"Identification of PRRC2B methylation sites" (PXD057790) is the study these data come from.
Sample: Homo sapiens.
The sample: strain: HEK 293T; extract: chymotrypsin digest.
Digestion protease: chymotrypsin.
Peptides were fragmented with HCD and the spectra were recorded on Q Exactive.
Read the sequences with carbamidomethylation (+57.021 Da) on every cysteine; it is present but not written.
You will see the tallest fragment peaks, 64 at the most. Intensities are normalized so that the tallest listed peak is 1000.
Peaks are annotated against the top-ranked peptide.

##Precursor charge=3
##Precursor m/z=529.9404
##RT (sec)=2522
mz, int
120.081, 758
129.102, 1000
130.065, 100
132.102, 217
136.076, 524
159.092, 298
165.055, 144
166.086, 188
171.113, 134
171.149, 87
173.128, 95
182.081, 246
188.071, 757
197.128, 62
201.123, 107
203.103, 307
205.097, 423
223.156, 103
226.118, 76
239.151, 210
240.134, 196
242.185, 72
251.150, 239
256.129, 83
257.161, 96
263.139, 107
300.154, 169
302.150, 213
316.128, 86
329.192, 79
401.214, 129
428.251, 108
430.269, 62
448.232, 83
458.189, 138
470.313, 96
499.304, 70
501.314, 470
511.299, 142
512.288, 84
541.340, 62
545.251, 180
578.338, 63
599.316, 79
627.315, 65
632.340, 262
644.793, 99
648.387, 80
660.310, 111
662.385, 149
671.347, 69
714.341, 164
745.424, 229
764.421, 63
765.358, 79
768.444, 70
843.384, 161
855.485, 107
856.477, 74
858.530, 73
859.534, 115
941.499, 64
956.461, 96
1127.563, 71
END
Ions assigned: y1 205.097, y5 632.340, y6 745.424, b2 257.161, b6 599.316, b7 714.341, b8 843.384, b9 956.461, y2-18 316.128, b2-18 239.151, b2-17 240.134, b2-18^2 120.081, internal PTG 256.129, internal IGE 300.154, internal KIGE 428.251, internal PTGSD 458.189, W immonium 159.092
ID: KQPTGSDELKIGEW 99%
Elemental formula: C70H110N18O24
Precursor mass error: +3.4 ppm
Bond coverage: 6 of 13
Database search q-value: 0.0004
From protein: Trinucleotide repeat-containing gene 6B protein (TNRC6B, Q9UPQ9)
Precursor neutral mass: 1586.799 Da